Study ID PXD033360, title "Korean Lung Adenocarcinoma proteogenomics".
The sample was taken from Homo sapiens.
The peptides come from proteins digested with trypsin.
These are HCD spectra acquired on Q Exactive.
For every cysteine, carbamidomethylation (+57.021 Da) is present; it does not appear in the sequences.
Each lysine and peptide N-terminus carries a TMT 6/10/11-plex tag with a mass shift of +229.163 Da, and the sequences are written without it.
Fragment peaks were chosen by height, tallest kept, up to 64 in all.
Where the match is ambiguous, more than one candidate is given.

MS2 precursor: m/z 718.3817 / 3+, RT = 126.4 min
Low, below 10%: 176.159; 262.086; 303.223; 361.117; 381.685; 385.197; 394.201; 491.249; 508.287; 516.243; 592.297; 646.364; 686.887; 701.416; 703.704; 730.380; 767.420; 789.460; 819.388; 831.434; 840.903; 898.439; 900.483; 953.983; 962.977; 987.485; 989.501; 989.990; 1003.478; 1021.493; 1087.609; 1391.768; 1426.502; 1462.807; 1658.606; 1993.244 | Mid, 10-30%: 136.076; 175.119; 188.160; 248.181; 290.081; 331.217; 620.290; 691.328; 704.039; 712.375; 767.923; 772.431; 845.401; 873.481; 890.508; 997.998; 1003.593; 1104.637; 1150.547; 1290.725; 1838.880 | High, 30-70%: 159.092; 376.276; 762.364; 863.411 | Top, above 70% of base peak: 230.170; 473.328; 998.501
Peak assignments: 376.276 -> y1 +K | 473.328 -> y2 +P | 789.460 -> y4 +CR | 890.508 -> y5 +T | 1003.593 -> y6 +L | 1104.637 -> y7 +T | 1290.725 -> y8 +W | 1391.768 -> y9 +T | 1462.807 -> y10 +A | 767.420 -> y11 2+ +A | 331.217 -> b1 +T | 491.249 -> b2 +C | 620.290 -> b3 +E | 691.328 -> b4 +A | 762.364 -> b5 +A | 863.411 -> b6 +T | 1150.547 -> b8 +WT | 840.903 -> b12 2+ | 772.431 -> y4-NH3 | 873.481 -> y5-NH3 | 1087.609 -> y7-NH3 | 845.401 -> b6-H2O | 303.223 -> a1 | 592.297 -> a3 | 712.375 -> parent-H2O 3+ | 262.086 -> internal TC | 290.081 -> internal CE | 361.117 -> internal CEA | 159.092 -> Imm-W | 230.170 -> whole tag
Assignment: TCEAATWTLTCRPK, 0.99
Molecular formula: C87[13C]8H155N23[15N]2O27S2; Theoretical neutral mass: 2152.1175 Da; Intensity explained: 63%; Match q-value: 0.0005; Source protein: Mucin-5AC (MUC5AC, P98088); Termini: one end was not made by the enzyme